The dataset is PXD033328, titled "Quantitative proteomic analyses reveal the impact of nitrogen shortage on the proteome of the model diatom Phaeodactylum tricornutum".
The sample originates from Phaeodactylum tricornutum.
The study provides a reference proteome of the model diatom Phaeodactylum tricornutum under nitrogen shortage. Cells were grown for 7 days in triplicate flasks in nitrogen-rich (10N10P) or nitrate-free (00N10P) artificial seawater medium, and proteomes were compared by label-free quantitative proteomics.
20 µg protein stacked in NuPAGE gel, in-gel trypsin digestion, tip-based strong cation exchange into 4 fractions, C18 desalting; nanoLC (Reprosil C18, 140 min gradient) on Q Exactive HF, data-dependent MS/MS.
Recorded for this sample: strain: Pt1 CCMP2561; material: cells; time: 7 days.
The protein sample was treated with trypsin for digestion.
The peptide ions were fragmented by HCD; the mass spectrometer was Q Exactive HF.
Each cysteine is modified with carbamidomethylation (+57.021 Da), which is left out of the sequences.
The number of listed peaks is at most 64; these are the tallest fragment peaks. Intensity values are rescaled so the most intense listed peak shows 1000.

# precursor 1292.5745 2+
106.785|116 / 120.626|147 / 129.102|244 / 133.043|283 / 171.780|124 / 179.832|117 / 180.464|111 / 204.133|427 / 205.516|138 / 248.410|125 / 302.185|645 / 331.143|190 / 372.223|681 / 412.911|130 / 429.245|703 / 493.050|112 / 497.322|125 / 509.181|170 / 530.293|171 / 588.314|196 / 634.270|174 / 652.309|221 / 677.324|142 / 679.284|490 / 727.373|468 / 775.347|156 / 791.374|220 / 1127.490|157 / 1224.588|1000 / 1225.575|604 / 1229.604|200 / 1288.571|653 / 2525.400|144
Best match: GICSNFLCDTKPGDEVNM(+15.99)TGPAGK
Estimated probability: 90%
Theoretical neutral mass: 2583.1404 Da | Precursor error: -2.3 ppm | Bonds covered: 9 of 23 | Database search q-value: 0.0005 | From protein: ferredoxin--NADP(+) reductase (PHATRDRAFT_23717, B7GCT8) | Protein's organism: Phaeodactylum tricornutum | Observed mass: 2583.134 Da | Order taken from the database: G1-C3, S4-F6, L7-K11, P12-V16, P21-A22, G23-K24
Peak assignments: y2 = 204.133, y4 = 372.223, y5 = 429.245, y6 = 530.293, y7 = 677.324, y8 = 791.374, y13 = 1288.571, y21^2+ = 1127.490, b3 = 331.143, b6 = 679.284, y1-H2O = 129.102, y8-CH4SO = 727.373, y13-CH4SO = 1224.588, b7-NH3 = 775.347, int. CSNF = 509.181, imm. C(cam) = 133.043